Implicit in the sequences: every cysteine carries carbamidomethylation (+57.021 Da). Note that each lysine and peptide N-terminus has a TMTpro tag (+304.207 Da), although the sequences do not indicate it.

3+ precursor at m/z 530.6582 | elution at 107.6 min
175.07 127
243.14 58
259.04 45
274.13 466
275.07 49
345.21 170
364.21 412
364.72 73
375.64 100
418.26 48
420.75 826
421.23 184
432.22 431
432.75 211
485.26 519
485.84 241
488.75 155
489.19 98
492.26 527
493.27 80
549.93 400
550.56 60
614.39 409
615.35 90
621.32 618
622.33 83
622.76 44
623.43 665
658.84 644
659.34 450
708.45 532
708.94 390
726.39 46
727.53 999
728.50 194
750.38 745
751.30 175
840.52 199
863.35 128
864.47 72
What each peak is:
- 175.07: y1
- 274.13: y2
- 345.21: y3
- 375.64: y6++
- 418.26: b1
- 420.75: b5++
- 432.22: y7++
- 485.26: b6++
- 488.75: y8++
- 492.26: y4
- 493.27: y4 isotope
- 549.93: b7++
- 614.39: b3
- 615.35: b3 isotope
- 621.32: y5
- 622.33: y5 isotope
- 623.43: b8++
- 658.84: b9++
- 708.45: b10++
- 727.53: b4
- 728.50: b4 isotope
- 750.38: y6
- 751.30: y6 isotope
- 840.52: b5
- 863.35: y7
- 864.47: y7 isotope
What it could be:
#1 LPVLLEEFAVR (99%)
Modified residues: only the fixed ones
Formula: C69[13C]7H125N15[15N]2O19
Error: +0.9 ppm
Matched intensity: 80%
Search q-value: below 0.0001
From protein: 5-oxoprolinase (KY5_1131c, A0A291Q354)
Species: Streptomyces formicae
Measured neutral mass: 1588.953 Da
Order not shown by the fragments: P2-V3

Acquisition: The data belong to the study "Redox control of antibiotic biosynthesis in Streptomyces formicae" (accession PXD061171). Derived from Streptomyces formicae. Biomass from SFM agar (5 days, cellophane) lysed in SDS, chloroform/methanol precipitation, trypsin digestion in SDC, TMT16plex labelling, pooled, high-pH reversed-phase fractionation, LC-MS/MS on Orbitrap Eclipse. The sample: material: whole-cell biomass; medium: SFM agar; time: 5 days growth. Digestion was done with trypsin. Fragmentation by CID; spectra measured on Orbitrap Eclipse. The fragment scans are low resolution (about ±0.5 m/z).